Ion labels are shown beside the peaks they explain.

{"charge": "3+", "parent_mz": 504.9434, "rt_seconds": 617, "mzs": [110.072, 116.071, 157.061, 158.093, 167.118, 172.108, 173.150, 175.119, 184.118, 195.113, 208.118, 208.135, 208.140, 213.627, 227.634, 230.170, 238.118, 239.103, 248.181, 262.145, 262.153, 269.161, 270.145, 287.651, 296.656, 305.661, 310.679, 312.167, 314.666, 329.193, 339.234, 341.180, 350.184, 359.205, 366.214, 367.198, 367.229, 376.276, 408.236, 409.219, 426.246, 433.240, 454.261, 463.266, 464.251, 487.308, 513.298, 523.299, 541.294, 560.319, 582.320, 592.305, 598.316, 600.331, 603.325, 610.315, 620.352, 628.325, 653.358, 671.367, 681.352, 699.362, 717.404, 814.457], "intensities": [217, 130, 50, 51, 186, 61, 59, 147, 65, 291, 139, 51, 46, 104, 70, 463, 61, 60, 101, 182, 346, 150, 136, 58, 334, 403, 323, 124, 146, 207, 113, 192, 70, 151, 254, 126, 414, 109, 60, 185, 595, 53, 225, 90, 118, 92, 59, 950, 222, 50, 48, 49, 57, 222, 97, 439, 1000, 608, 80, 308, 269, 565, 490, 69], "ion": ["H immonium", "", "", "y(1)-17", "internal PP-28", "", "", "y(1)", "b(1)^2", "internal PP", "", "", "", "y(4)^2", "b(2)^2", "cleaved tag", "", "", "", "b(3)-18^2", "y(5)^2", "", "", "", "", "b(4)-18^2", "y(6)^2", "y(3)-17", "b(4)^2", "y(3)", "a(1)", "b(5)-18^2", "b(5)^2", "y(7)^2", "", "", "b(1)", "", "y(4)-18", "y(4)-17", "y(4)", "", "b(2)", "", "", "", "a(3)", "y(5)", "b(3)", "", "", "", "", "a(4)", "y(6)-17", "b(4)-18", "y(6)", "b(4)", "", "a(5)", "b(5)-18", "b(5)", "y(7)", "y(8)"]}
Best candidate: [TMT6plex]-HSSSAPPPPPPGR, very high, 99%
Mods: a TMT 6/10/11-plex tag on the N-terminus
Elemental formula: C64[13C]4H106N19[15N]O19
Calculated monoisotopic mass: 1511.8048 Da
Explained intensity: 81%
Protein: WAS/WASL-interacting protein family member 2 (WIPF2, Q8TF74)
Protein positions: 172-184
Taxon: Homo sapiens
Neutral mass: 1511.808 Da
Order taken from the database: P11-G12

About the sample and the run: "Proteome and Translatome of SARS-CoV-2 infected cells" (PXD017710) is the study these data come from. Origin (species): Homo sapiens. Conditions of this sample: run type: fraction series; material: cells; fraction: 8. Digestion of the proteins employed trypsin. Instrument = Q Exactive HF; fragmentation = HCD.